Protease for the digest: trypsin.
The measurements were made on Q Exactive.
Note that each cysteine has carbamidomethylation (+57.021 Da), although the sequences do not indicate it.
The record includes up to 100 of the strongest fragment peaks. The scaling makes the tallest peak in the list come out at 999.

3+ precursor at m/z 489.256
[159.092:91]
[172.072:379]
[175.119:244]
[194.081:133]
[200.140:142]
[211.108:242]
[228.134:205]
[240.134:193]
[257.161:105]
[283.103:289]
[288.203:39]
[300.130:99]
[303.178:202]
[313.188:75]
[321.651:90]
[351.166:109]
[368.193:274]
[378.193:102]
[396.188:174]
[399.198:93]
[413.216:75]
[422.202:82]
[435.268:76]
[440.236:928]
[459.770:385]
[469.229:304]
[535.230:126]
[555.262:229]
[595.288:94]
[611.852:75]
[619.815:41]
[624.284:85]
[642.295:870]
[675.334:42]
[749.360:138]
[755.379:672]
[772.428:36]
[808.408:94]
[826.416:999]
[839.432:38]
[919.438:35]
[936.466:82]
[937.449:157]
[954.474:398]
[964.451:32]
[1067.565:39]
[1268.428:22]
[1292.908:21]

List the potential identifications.
VQGNIQALSDHQR
Confidence: confident

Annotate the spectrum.
172.072 = int(GN), 175.119 = y1, 200.140 = a2, 211.108 = b2-NH3, 228.134 = b2, 257.161 = a3, 300.130 = int(QGN), 303.178 = y2, 313.188 = int(IQA), 321.651 = y5²⁺, 378.193 = y6²⁺, 399.198 = b4, 413.216 = int(QGNI), 440.236 = y3, 469.229 = y8-NH3²⁺, 555.262 = y4, 619.815 = y11²⁺, 624.284 = y5-H2O, 642.295 = y5, 675.334 = y12-NH3²⁺, 755.379 = y6, 808.408 = y7-H2O, 826.416 = y7, 936.466 = y8-H2O, 937.449 = y8-NH3, 954.474 = y8, 1067.565 = y9

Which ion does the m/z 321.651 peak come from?
You are looking at y5²⁺ at m/z 321.651, which corresponds to the last 5 residues (SDHQR), charge 2+.